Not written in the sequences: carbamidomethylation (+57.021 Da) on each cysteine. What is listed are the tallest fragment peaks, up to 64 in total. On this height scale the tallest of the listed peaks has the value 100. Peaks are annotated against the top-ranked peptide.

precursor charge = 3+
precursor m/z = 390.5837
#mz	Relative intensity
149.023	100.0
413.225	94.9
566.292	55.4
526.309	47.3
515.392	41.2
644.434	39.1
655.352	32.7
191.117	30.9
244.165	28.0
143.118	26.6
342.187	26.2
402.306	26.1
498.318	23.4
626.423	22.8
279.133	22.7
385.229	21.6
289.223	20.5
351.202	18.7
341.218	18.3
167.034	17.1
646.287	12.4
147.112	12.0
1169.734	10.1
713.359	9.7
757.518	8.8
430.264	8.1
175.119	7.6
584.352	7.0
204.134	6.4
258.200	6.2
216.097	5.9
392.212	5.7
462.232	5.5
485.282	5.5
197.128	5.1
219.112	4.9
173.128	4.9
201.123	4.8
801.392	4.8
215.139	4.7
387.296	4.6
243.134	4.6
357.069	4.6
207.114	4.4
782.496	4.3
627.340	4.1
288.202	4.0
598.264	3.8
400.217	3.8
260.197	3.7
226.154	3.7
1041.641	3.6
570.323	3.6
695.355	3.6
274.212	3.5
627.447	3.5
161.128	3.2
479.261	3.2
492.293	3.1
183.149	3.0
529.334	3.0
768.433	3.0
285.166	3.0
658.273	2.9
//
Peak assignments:
147.112  y_1 +K
289.223  y_2 +K[Methyl]
402.306  y_3 +I
515.392  y_4 +L
258.200  y_4(2+)
644.434  y_5 +E
757.518  y_6 +L
285.166  b_2 +RQ
342.187  b_3 +G
413.225  b_4 +A
207.114  b_4(2+)
526.309  b_5 +L
655.352  b_6 +E
768.433  b_7 +L
626.423  y_5-H2O
498.318  y_9-H2O(2+)
385.229  a_4
1169.734  parent
215.139  internal-LE-CO
243.134  internal-LE
Peptide: RQGALELIK[Methyl]K (weak, 60%) / RQGALELIKK[Methyl] (very weak, 30%)
Positional isomers that this scan does not fully resolve.
Organism: Homo sapiens

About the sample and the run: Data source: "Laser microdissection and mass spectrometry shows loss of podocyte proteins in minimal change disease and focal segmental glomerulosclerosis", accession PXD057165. Source species: Homo sapiens. Experimental condition: material: kidney glomeruli (laser-microdissected, FFPE biopsy); clinical group: membranous nephropathy. The digest was prepared with trypsin. Analysis was carried out on Q Exactive.